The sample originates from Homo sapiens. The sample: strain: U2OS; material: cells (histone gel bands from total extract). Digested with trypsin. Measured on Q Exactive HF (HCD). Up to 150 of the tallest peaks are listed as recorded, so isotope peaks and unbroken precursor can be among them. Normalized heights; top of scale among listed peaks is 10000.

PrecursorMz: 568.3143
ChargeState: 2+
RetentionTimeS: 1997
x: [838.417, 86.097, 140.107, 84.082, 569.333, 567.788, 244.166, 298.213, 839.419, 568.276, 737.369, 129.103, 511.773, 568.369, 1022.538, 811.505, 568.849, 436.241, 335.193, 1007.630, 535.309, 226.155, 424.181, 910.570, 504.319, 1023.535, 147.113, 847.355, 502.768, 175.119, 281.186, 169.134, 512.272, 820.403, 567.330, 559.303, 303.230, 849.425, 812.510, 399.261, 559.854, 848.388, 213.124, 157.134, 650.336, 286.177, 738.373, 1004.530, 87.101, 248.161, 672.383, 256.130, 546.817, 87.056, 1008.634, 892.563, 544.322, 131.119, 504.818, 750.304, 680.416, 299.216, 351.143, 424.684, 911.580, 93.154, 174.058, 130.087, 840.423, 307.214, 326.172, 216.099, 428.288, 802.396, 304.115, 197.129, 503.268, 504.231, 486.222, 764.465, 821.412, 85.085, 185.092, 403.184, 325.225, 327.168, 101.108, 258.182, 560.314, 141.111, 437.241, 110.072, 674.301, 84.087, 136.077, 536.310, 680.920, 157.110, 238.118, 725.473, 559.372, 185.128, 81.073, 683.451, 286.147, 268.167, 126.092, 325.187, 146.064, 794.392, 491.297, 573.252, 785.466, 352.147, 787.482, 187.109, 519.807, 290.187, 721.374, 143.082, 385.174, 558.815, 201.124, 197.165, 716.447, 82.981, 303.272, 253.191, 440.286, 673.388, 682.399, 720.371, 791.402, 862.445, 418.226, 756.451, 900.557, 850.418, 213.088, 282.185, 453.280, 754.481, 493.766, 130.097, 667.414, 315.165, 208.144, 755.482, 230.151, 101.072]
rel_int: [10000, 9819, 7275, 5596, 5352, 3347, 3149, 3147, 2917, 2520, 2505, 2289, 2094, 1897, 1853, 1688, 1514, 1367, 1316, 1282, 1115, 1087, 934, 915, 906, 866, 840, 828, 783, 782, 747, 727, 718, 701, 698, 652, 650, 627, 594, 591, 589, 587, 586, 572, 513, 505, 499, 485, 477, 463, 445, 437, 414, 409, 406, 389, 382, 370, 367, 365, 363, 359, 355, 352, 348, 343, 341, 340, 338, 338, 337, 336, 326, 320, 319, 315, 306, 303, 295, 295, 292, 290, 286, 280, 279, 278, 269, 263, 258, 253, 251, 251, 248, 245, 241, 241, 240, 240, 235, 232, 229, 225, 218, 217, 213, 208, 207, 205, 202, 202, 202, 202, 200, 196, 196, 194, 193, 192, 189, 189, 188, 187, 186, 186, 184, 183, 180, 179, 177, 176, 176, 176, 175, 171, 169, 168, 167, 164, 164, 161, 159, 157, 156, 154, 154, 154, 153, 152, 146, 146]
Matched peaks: 147.113 [y(1)], 248.161 [y(2)], 335.193 [y(3)], 436.241 [y(4)], 535.309 [y(5)], 650.336 [y(6)], 737.369 [y(7)], 838.417 [y(8)], 1022.538 [y(9)], 511.773 [y(9)(2+)], 298.213 [b(2)], 399.261 [b(3)], 129.103 [y(1)-H2O], 130.087 [y(1)-NH3], 230.151 [y(2)-H2O], 418.226 [y(4)-H2O], 820.403 [y(8)-H2O], 1004.530 [y(9)-H2O], 502.768 [y(9)-H2O(2+)], 281.186 [b(2)-NH3], 201.124 [int(VT)], 258.182 [int(K(prop)T-CO)], 268.167 [int(K(prop)T-H2O)], 286.177 [int(K(prop)T)], 304.115 [int(TSD)], 403.184 [int(TSDV)], 84.082 [imm(K-NH3)], 86.097 [imm(L/I)], 101.108 [imm(K)], 85.085 [imm(K-NH3) M+1], 87.101 [imm(L/I) M+1], 299.216 [b(2) M+1], 437.241 [y(4) M+1], 503.268 [y(9)-H2O(2+) M+1], 512.272 [y(9)(2+) M+1], 536.310 [y(5) M+1], 738.373 [y(7) M+1], 821.412 [y(8)-H2O M+1], 839.419 [y(8) M+1], 840.423 [y(8) M+2], 1023.535 [y(9) M+1]
Assignment: IK(prop)TSDVTSTK 0.90
Modifications: propionylation on K2 | Molecular formula: C48H86N12O19 | Theoretical neutral mass: 1134.6132 Da | Mass error: +0.7 ppm | Explained intensity: 48% | Cleavages seen: 9 of 9 | Source protein: Probable ATP-dependent RNA helicase DDX6 (DDX6, P26196) | Location: 85-94 | Protein's organism: Homo sapiens